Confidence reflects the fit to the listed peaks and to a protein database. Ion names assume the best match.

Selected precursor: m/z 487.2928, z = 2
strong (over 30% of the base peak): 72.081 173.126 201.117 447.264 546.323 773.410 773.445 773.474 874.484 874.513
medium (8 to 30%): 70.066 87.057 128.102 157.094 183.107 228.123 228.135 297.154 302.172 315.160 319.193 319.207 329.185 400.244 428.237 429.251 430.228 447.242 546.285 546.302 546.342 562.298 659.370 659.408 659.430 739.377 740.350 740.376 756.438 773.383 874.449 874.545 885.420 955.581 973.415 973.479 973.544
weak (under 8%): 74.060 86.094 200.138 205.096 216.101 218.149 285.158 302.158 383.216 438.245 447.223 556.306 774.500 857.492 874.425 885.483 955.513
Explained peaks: 218.149 = y2 +AK, 319.193 = y3 +T, 447.264 = y4 +Q, 546.323 = y5 +V, 659.408 = y6 +L, 773.445 = y7 +N, 874.513 = y8 +T, 201.117 = b2 +VT, 315.160 = b3 +N, 428.237 = b4 +L, 756.438 = b7 +VQT, 200.138 = y2-H2O, 302.172 = y3-NH3, 429.251 = y4-H2O, 430.228 = y4-NH3, 857.492 = y8-NH3, 183.107 = b2-H2O, 297.154 = b3-H2O, 739.377 = b7-NH3, 173.126 = a2, 216.101 = internal-TN, 228.135 = internal-NL, 329.185 = internal-TNL, 72.081 = Imm-V, 74.060 = Imm-T, 86.094 = Imm-L/I, 87.057 = Imm-N
Sequence: VTNLVQTAK
Chance of being right: 0.99
Alternative assignments: nothing close
Modified residues: none
Monoisotopic mass: 972.5604 Da
Precursor mass error: +10.9 ppm
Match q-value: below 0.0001

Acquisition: The sample was digested using trypsin. The instrument was TripleTOF 5600.